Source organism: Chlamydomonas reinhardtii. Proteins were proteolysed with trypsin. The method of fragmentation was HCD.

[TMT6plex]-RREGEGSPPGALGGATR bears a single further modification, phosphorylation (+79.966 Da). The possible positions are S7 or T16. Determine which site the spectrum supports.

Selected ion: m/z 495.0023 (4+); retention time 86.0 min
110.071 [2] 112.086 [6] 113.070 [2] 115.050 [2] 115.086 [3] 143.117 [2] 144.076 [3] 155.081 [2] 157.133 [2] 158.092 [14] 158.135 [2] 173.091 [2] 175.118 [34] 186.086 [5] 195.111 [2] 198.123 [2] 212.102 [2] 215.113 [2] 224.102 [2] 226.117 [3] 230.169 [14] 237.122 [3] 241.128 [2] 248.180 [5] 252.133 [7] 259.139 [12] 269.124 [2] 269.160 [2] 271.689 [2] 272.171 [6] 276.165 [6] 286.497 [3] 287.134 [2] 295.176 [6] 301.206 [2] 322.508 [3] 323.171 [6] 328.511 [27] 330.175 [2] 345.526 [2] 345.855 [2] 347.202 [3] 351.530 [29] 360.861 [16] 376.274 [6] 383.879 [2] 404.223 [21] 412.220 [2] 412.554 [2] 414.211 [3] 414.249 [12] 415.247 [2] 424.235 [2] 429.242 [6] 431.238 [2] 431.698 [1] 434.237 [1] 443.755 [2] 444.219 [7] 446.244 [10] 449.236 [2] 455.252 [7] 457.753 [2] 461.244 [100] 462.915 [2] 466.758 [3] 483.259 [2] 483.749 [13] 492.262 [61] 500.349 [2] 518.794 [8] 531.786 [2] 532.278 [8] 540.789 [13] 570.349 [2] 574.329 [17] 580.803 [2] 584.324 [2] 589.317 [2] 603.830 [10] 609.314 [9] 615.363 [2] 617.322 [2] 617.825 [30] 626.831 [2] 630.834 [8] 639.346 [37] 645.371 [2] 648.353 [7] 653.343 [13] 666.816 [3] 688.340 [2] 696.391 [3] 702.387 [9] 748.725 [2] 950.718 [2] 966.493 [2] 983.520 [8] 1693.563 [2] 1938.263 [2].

Supporting ion data: y4 at 404.223, y5 at 461.244 and y6 at 574.329. Fit: S7, not T16. S7 is the modified position, so the peptide reads [TMT6plex]-RREGEGS[Phospho]PPGALGGATR.

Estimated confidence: 99%
Assignments: 175.12 -> y1 +R, 276.17 -> y2 +T, 347.20 -> y3 +A, 404.22 -> y4 +G, 461.24 -> y5 +G, 574.33 -> y6 +L, 645.37 -> y7 +A, 702.39 -> y8 +G, 271.69 -> b2(2+) +[TMT6plex]-RR, 429.24 -> b5(2+) +EGE, 286.50 -> b5(3+), 457.75 -> b6(2+) +G, 666.82 -> b10(2+), 158.09 -> y1-NH3, 259.14 -> y2-NH3, 330.18 -> y3-NH3, 444.22 -> y5-NH3, 483.26 -> y11-H3PO4(2+), 449.24 -> b6-NH3(2+), 983.52 -> b7-H3PO4, 492.26 -> b7-H3PO4(2+), 540.79 -> b8-H3PO4(2+), 589.32 -> b9-H3PO4(2+), 617.83 -> b10-H3PO4(2+), 653.34 -> b11-H3PO4(2+), 115.05 -> internal GG, 155.08 -> internal PG, 173.09 -> internal AT, 186.09 -> internal GGA, 195.11 -> internal PP, 226.12 -> internal PGA, 252.13 -> internal PPG, 287.13 -> internal GGAT, 323.17 -> internal PPGA, 112.09 -> Imm-R-NH3, 230.17 -> intact tag